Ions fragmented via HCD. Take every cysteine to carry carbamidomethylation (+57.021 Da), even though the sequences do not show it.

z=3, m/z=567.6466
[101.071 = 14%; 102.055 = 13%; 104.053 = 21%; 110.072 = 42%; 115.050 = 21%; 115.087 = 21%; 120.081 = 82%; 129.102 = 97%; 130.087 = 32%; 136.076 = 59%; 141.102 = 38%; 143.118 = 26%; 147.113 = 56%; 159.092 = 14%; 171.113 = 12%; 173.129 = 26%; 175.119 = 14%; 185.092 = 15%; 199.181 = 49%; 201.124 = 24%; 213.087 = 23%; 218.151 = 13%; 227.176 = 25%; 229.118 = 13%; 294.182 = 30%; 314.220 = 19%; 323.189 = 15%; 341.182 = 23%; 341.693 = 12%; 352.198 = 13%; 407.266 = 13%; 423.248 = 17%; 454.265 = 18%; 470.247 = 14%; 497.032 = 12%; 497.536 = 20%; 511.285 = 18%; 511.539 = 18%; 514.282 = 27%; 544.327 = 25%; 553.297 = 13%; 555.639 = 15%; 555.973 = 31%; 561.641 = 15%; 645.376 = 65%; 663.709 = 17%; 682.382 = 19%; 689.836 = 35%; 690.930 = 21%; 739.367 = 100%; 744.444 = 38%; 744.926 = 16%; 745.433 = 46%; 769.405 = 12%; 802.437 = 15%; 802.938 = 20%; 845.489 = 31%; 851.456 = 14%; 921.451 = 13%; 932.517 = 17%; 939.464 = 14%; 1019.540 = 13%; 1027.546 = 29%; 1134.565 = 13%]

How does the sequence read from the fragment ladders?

Precursor record: m/z 567.6466 | charge 3+ | neutral mass 1699.918 Da.

Beginning at water plus a proton (19.018), read the y ions from the C-terminus:
y1 147.113: +128.095 = K
y2 294.182: +147.069 = F
y3 407.266: +113.084 = L/I
y4 544.327: +137.061 = H
y5 645.376: +101.049 = T
y6 744.444: +99.068 = V
y7 845.489: +101.045 = T
y8 932.517: +87.028 = S
y9 1019.540: +87.023 = S
y10 1134.565: +115.025 = D
Subtract the last y ion from the whole peptide (MH+): 566.36 = residues not identified by this step

b series read N-terminus first; origin at a proton (1.007):
b2 213.087: +212.080 = a mass that would fit D + P
b3 341.182: +128.095 = K
b4 454.265: +113.083 = L/I
b6 682.382: +228.117 = a mass that would fit D + L/I, or E + V
b7 769.405: +87.023 = S

The complement of y 1134.565 lies 113.10 from b 454.265: L/I

That gives <212.080>KLLDSSTVTHLFK; these steps do not settle the rest. L = Leu or Ile.

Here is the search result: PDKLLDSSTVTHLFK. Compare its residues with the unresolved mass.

212.080 Da is PD, whose residues add up to 212.080.
Its calculated mass is 1699.914 Da, and the precursor gives 1699.918.

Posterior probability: 99%
Assigned peaks: 147.11 -> y1, 294.18 -> y2, 407.27 -> y3, 544.33 -> y4, 645.38 -> y5, 323.19 -> y5(2+), 744.44 -> y6, 845.49 -> y7, 423.25 -> y7(2+), 932.52 -> y8, 1019.54 -> y9, 1134.57 -> y10, 744.93 -> y13(2+), 802.44 -> y14(2+), 213.09 -> b2, 341.18 -> b3, 454.27 -> b4, 682.38 -> b6, 341.69 -> b6(2+), 769.41 -> b7, 129.10 -> y1-18, 130.09 -> y1-17, 939.46 -> b9-18, 470.25 -> b9-18(2+), 185.09 -> a2, 561.64 -> p-18(3+), 173.13 -> TV-28 internal, 199.18 -> LL-28 internal, 201.12 -> TV internal, 227.18 -> LL internal, 229.12 -> LD internal, 352.20 -> THL internal, 110.07 -> imm H, 120.08 -> imm F, 802.94 -> y14(2+)+i